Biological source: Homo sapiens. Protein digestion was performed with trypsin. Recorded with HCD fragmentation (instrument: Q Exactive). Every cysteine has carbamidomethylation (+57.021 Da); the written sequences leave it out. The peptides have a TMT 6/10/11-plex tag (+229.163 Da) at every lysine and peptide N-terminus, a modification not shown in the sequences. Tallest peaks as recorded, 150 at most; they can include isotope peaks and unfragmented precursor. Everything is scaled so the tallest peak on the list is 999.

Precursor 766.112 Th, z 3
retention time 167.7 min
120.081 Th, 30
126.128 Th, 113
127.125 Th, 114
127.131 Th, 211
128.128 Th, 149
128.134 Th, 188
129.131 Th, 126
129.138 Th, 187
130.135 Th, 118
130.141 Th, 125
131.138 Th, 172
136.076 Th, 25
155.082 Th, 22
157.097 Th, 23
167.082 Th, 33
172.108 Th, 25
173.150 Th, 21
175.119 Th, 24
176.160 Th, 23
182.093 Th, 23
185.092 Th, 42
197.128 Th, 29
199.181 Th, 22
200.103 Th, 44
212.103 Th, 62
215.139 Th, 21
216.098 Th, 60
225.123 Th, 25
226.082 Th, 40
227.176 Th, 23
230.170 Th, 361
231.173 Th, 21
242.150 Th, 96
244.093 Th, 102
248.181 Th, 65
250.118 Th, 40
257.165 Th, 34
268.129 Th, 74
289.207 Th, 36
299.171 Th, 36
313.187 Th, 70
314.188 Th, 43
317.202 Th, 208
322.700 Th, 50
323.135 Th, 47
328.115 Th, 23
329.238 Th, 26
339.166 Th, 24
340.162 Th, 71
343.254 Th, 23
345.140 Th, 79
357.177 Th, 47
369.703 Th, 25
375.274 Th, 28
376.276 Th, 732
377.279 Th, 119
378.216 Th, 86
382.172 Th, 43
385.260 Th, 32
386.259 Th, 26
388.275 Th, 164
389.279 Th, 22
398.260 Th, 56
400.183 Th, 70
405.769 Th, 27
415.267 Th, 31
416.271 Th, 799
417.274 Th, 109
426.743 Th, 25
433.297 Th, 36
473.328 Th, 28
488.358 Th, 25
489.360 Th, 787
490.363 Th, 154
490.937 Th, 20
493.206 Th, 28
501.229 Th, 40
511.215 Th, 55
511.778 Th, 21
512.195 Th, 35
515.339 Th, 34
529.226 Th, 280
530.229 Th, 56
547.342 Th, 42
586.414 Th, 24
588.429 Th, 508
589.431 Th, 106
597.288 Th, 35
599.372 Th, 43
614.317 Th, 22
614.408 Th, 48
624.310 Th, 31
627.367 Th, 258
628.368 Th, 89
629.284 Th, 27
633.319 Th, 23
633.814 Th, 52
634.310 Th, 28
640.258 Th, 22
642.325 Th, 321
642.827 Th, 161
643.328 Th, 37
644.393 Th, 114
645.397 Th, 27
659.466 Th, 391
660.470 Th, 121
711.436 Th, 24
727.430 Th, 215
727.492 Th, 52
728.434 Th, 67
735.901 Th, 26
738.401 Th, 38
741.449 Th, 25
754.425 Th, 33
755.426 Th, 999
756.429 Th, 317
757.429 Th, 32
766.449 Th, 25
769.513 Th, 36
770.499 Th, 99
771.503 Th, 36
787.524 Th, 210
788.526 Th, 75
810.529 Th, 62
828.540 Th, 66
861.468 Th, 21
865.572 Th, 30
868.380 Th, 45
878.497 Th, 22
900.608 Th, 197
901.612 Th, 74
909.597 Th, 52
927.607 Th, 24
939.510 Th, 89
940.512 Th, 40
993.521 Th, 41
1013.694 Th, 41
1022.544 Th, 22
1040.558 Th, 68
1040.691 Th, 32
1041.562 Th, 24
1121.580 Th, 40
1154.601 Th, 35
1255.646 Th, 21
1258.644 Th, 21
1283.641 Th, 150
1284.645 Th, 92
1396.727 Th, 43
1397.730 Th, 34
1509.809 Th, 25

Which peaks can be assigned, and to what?
reporter 126.128 | reporter 127.125 | reporter 127.131 | reporter 128.128 | reporter 128.134 | reporter 129.131 | reporter 129.138 | reporter 130.135 | reporter 130.141 | reporter 131.138 | int. PS-28 157.097 | int. PS-18 167.082 | int. QA-28 172.108 | int. PS 185.092 | int. VP 197.128 | int. IL-28 199.181 | int. QA 200.103 | int. PN 212.103 | int. TN 216.098 | int. NE-18 226.082 | int. IL 227.176 | intact tag 230.170 | intact tag iso1 231.173 | int. LQ 242.150 | int. NE 244.093 | a1 289.207 | int. QAV 299.171 | int. LQA 313.187 | b1 317.202 | int. NEI-18 339.166 | int. PNQ 340.162 | int. TNE 345.140 | int. NEI 357.177 | y1 376.276 | y1 iso1 377.279 | a2 388.275 | a2 iso1 389.279 | b2-18 398.260 | int. PSTN 400.183 | b2 416.271 | b2 iso1 417.274 | y2 489.360 | y2 iso1 490.363 | int. PSTNE 529.226 | int. PSTNE iso1 530.229 | y3 588.429 | y3 iso1 589.431 | a4 599.372 | b4 627.367 | b4 iso1 628.368 | y4 659.466 | y4 iso1 660.470 | a5 727.430 | a5 iso1 728.434 | b5-17 738.401 | b5 755.426 | b5 iso1 756.429 | b5 iso2 757.429 | y5-17 770.499 | y5-17 iso1 771.503 | y5 787.524 | y5 iso1 788.526 | y6 900.608 | y6 iso1 901.612 | b7 939.510 | b7 iso1 940.512 | y7 1013.694 | b8-18 1022.544 | b8 1040.558 | b8 iso1 1041.562 | b9 1154.601 | a10 1255.646 | b10 1283.641 | b10 iso1 1284.645 | b11 1396.727 | b11 iso1 1397.730 | b12 1509.809

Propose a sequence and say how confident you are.
SVPNQPSTNEILQAVLK
Probability: 99%

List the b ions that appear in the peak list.
b1, b2, b4, b5, b7, b8, b9, b10, b11 and b12.

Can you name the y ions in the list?
y1, y2, y3, y4, y5, y6 and y7.

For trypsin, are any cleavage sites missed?
It has none.